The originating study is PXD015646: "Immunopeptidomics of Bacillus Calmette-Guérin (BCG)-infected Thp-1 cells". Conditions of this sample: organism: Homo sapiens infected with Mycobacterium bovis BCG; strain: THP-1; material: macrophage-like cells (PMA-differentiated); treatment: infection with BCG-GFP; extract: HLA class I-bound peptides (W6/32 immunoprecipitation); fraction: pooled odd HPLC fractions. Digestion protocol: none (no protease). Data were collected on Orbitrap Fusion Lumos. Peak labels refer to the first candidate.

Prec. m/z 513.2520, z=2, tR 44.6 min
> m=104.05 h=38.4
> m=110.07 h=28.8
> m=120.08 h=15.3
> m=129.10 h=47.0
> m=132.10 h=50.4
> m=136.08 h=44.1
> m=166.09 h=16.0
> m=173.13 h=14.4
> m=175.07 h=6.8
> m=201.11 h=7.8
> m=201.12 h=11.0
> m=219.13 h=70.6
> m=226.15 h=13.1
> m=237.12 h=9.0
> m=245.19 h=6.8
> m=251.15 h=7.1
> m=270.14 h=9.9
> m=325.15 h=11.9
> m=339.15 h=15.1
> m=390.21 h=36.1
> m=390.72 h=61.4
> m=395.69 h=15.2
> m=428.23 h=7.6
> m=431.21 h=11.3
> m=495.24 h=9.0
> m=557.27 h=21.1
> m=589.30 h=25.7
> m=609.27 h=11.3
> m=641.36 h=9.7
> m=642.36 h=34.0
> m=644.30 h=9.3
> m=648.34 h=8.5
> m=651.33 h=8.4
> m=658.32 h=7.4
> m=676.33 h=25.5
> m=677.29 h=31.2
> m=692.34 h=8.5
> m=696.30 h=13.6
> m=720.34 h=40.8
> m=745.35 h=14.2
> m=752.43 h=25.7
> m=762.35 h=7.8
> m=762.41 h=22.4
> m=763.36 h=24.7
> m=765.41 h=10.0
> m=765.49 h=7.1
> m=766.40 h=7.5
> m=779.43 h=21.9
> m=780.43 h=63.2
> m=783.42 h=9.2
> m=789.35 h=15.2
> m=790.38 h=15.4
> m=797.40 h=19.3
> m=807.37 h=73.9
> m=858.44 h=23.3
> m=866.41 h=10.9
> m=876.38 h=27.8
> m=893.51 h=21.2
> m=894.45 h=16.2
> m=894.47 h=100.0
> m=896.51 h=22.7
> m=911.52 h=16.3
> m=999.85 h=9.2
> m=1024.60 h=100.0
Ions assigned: [(132.10, "y1"), (219.13, "y2"), (797.40, "y7"), (894.45, "y8"), (428.23, "b4"), (557.27, "b5"), (720.34, "b6"), (807.37, "b7"), (201.12, "y2-H2O"), (789.35, "b7-H2O"), (201.11, "a2"), (692.34, "a6"), (589.30, "PKAEY internal"), (676.33, "PKAEYS internal"), (104.05, "M immonium"), (136.08, "Y immonium")]
Call: MPKAEYSSL (99%)
Mods: none | Formula: C45H72N10O15S | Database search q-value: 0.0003 | Protein: Probable ATP-dependent RNA helicase DDX60 (DDX60, Q8IY21) | Residues: 21-29 | Order not shown by the fragments: K3-A4